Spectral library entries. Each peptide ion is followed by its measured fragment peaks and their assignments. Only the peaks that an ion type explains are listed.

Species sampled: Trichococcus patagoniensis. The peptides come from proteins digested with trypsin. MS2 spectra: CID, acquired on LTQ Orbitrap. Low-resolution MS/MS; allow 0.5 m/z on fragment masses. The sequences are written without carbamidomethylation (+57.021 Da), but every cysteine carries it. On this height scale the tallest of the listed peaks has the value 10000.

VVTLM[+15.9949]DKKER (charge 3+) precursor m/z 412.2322
m=199.06 h=510 (b2)
m=518.94 h=10000 (y8++)
m=568.34 h=618 (y9++)
Est. probability: 0.95